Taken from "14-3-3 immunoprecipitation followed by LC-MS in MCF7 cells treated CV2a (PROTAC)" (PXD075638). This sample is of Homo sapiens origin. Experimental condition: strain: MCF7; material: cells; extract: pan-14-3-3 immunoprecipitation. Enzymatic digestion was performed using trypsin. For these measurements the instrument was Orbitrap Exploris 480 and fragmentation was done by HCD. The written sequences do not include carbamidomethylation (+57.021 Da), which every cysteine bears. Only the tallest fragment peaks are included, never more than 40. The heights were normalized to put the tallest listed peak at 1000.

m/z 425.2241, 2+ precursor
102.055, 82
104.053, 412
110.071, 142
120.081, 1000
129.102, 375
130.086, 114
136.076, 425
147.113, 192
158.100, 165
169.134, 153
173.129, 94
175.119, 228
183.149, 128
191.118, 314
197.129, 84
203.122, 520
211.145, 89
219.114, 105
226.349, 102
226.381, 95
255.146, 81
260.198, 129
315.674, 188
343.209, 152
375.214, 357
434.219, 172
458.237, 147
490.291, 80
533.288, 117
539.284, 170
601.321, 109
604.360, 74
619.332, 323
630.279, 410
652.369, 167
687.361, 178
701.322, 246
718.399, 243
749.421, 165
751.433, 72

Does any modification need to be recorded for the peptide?
No, nothing to report.

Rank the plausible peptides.
1. MVETELK - 0.99

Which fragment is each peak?
a2 203.122, M immonium 104.053, y1-H2O 129.102, y5 619.332, y6 718.399, y1 147.113, y2 260.198, y1-NH3 130.086, y5-H2O 601.321, E immonium 102.055, y4 490.291